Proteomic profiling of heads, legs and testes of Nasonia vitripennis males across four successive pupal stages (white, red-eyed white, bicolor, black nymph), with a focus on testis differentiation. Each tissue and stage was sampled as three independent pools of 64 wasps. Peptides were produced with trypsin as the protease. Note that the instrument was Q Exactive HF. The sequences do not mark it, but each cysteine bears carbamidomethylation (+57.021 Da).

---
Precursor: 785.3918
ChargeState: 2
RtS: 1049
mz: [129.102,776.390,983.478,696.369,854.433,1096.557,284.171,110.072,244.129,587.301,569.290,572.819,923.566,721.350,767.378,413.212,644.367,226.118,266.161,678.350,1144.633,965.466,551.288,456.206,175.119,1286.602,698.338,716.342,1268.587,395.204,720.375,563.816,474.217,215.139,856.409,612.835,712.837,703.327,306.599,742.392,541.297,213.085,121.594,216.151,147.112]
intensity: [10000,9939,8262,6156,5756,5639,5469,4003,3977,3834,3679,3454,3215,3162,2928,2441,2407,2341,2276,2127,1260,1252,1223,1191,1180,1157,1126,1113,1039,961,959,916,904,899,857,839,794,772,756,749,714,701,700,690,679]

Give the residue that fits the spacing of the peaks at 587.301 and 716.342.
They sit 129.041 apart, and that matches glutamate (E) (residue mass 129.043).

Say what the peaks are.
  147.11 y1
  284.17 y2
  413.21 y3
  696.37 y6
  854.43 y8
  983.48 y9
  1096.56 y10
  612.84 y11++
  474.22 b4
  587.30 b5
  716.34 b6
  1286.60 b12
  129.10 y1-H2O
  266.16 y2-H2O
  395.20 y3-H2O
  678.35 y6-H2O
  965.47 y9-H2O
  213.09 b2-H2O
  456.21 b4-H2O
  569.29 b5-H2O
  698.34 b6-H2O
  856.41 b8-H2O
  1268.59 b12-H2O
  703.33 b13-H2O++
  776.39 precursor-H2O++
  244.13 internal DK
  110.07 imm H

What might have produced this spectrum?
ETDKIEGTPSVEHK, very strong

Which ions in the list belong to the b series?
b4, b5, b6 and b12.

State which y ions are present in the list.
y1, y2, y3, y6, y8, y9, y10 and y11.

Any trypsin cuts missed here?
n = 1; after K4.

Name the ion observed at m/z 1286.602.
The identity of the m/z 1286.602 peak is b12: the first 12 residues (ETDKIEGTPSVE), charge 1+.